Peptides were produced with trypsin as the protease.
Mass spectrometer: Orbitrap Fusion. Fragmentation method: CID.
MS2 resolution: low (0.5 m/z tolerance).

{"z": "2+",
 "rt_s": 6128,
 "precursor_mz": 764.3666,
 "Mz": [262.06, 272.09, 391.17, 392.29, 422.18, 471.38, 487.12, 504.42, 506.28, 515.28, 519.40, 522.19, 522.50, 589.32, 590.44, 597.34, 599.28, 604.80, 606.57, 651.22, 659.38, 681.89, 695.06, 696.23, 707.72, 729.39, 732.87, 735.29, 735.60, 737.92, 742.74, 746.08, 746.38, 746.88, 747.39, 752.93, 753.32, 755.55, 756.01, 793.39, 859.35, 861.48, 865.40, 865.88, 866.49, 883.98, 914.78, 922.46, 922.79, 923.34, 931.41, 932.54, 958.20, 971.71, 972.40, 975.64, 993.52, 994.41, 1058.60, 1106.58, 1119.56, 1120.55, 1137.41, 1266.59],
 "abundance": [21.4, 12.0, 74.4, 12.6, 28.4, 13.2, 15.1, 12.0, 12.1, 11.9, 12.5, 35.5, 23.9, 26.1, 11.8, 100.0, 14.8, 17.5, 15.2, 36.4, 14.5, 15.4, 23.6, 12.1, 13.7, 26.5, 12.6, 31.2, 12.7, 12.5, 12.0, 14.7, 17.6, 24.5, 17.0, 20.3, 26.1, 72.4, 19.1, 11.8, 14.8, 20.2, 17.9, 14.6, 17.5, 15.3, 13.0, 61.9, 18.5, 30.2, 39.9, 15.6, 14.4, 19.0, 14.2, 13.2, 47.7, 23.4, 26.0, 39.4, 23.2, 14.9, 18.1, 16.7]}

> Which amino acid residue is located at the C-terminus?
Lysine, written K.

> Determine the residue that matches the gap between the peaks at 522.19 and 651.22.
The gap amounts to 129.03; the matching residue is glutamate (E) at residue mass 129.04.

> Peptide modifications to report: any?
Yes, namely carbamidomethylation on C3.

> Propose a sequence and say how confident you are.
FNC[Carbamidomethyl]LAGTLEMPFK 99%

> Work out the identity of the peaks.
* 391.17 = y3
* 755.55 = prec-H2O++
* 922.46 = y8
* 993.52 = y9
* 1106.58 = y10
* 651.22 = y5
* 522.19 = y4
* 422.18 = b3
* 589.32 = b5-NH3
* 994.41 = y9 13C
* 1119.56 = b10-H2O
* 262.06 = b2
* 1137.41 = b10
* 865.40 = y7
* 746.38 = y6-H2O or b7-H2O
* 1266.59 = y11
* 1120.55 = b10-H2O 13C
* 859.35 = b8-H2O
* 392.29 = y3 13C
* 590.44 = b5-NH3 13C

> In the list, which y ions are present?
y3, y4, y5, y7, y8, y9, y10 and y11.

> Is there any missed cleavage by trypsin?
None.

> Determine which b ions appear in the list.
b2, b3 and b10.

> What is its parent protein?
Peptidase M14 domain-containing protein (AB1Y20_009936, A0AB34K6I4), residues 379 to 391.